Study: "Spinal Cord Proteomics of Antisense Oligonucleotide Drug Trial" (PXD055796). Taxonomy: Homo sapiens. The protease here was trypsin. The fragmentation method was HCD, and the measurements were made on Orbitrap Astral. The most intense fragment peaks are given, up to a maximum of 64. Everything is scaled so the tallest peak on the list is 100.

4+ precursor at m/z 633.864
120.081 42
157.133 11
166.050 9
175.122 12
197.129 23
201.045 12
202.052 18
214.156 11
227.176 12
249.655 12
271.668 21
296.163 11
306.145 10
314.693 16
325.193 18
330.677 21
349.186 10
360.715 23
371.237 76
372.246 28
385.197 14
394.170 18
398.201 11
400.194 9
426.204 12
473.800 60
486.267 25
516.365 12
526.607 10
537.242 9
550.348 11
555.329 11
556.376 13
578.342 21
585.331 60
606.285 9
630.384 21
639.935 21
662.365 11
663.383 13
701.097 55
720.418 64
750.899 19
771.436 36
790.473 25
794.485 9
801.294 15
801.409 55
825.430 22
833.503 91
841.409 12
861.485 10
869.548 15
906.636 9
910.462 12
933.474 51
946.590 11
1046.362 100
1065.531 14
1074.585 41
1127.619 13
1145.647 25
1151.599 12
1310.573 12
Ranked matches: {"[TMTpro]-ATTAALLLEAQAATGFLVDPVR": 0.90}
Mods: a TMTpro tag on the N-terminus
Elemental formula: C108[13C]7H191N27[15N]2O34
Calculated mass: 2531.4284 Da
Cleavages seen: 10 of 21
Protein match: Plectin (PLEC, Q15149)
Taxon: Homo sapiens
Ions assigned: 120.081 = immonium F, 175.122 = y1, 306.145 = internal-TGF, 371.237 = y3, 486.267 = y4, 550.348 = a3, 578.342 = b3, 585.331 = y5, 720.418 = b5, 833.503 = b6, 946.590 = b7, 1074.585 = y10, 1127.619 = y11-H2O, 1145.647 = y11